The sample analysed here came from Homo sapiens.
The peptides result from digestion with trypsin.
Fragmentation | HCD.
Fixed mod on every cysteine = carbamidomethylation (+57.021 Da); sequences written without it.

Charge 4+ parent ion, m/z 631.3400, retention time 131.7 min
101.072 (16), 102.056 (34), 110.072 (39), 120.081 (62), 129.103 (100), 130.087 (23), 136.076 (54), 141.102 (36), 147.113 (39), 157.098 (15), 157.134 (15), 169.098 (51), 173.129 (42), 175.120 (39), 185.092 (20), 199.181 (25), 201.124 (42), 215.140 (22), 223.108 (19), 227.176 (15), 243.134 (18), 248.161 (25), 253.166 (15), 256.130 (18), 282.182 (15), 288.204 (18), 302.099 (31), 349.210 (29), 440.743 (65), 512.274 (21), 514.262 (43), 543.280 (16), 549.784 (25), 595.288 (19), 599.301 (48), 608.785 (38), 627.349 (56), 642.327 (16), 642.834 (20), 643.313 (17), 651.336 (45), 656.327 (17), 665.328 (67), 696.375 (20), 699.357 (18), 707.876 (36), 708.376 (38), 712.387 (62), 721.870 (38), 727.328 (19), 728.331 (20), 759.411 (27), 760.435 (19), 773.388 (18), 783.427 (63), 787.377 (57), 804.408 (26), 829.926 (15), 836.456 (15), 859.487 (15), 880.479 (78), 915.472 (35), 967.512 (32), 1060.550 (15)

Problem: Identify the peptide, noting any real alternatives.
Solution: IRDELCKN(deam)GEILLSPALSYTTK
Posterior probability: 90%

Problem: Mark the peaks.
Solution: 102.056: E immonium, 129.103: y_1-H2O, 130.087: y_1-NH3, 136.076: Y immonium, 141.102: internal-PA-CO, 147.113: y_1, 157.098: internal-SP-CO, 169.098: internal-PA, 173.129: internal-LS-CO, 185.092: internal-SP, 199.181: internal-IL-CO, 201.124: internal-LS, 215.140: internal-EL-CO, 227.176: internal-IL, 243.134: internal-EL, 248.161: y_2, 253.166: b_2-NH3, 256.130: internal-SPA, 282.182: internal-PAL, 302.099: internal-N(deam)GE, 349.210: y_3, 440.743: y_8++, 512.274: y_4, 514.262: b_4, 599.301: y_5, 608.785: b_10++, 627.349: b_5, 656.327: b_11-H2O++, 665.328: b_11++, 712.387: y_6, 721.870: b_12++, 783.427: y_7, 787.377: b_6, 880.479: y_8, 915.472: b_7, 967.512: y_9, 1060.550: y_19-H2O++

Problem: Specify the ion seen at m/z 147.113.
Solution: The ion y_1 gives the peak at m/z 147.113; it corresponds to the last residue (K), charge 1+.

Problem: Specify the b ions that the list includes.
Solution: b4, b5, b6, b7, b10, b11 and b12.

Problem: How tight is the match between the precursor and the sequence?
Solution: That is an error of +8.4 ppm, since the calculated m/z is 631.3347.